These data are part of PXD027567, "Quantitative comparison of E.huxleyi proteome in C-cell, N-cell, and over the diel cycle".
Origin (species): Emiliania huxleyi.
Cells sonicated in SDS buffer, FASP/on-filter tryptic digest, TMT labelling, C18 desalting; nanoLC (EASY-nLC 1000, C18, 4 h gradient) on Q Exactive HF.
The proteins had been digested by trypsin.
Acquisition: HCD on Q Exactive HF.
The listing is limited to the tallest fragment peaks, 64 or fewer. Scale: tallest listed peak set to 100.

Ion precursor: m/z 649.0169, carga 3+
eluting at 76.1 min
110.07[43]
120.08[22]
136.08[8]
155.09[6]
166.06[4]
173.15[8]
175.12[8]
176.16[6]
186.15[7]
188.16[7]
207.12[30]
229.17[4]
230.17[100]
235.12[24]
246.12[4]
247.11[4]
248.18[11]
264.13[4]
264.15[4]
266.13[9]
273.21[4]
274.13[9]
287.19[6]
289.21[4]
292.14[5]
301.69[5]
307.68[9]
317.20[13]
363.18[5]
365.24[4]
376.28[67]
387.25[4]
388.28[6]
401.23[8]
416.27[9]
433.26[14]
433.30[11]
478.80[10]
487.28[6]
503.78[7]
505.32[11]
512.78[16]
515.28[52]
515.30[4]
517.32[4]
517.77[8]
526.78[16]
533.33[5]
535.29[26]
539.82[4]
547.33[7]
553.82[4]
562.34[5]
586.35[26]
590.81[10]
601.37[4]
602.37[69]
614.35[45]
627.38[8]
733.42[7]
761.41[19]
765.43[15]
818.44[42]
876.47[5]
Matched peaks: 376.28 y(1) | 505.32 y(2) | 602.37 y(3) | 301.69 y(3)++ | 765.43 y(4) | 287.19 b(1) | 401.23 b(2) | 515.28 b(3) | 614.35 b(4) | 761.41 b(5) | 818.44 b(6) | 526.78 b(8)++ | 590.81 b(9)++ | 876.47 y(5)-NH3 | 517.77 b(8)-H2O++ | 487.28 a(3) | 586.35 a(4) | 733.42 a(5) | 207.12 PH-CO internal | 235.12 PH internal | 266.13 HQ internal | 292.14 GPH internal | 363.18 PHQ internal | 110.07 immonium H | 120.08 immonium F | 136.08 immonium Y | 230.17 whole tag
Sequence: [+229.1629]-GNNVFGPHQYPEK[+229.1629]
Estimated probability: 0.99
Mods: a TMT 6/10/11-plex tag on the N-terminus and a TMT 6/10/11-plex tag on K13 | Calculated mass: 1944.0259 Da | Error: +1.5 ppm | Explained intensity: 71% | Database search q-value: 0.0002 | Order taken from the database: P7-H8